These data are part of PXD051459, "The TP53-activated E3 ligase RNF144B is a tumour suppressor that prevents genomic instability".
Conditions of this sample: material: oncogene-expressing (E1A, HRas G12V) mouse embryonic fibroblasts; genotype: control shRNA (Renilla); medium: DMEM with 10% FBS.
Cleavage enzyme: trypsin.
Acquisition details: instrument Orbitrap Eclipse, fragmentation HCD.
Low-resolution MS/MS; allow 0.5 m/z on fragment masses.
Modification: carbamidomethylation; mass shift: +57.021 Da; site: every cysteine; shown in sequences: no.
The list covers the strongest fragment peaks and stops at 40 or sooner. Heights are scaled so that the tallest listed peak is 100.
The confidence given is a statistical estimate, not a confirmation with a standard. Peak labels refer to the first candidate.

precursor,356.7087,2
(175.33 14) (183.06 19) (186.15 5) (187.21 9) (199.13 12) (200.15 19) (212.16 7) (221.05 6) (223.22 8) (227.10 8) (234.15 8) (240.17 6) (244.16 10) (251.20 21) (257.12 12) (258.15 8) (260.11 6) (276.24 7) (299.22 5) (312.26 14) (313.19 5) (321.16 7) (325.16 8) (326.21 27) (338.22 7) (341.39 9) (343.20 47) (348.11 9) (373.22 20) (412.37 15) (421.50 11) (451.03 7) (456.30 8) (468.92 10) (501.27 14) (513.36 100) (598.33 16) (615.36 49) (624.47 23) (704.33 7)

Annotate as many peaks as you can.
b2-NH3 at 183.06; b2 at 200.15; b3-NH3 at 240.17; b3 at 257.12; y6^2 at 321.16; y3-H2O at 325.16; y3-NH3 at 326.21; y3 at 343.20; y4 at 456.30; y5 at 513.36

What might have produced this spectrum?
AQGIPAR (prob. 99%)

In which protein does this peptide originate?
Craniofacial development protein 1 (Cfdp1, O88271), residues 55 to 61.

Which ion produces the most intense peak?
That's y5 at m/z 513.36, in other words the last 5 residues (GIPAR), charge 1+.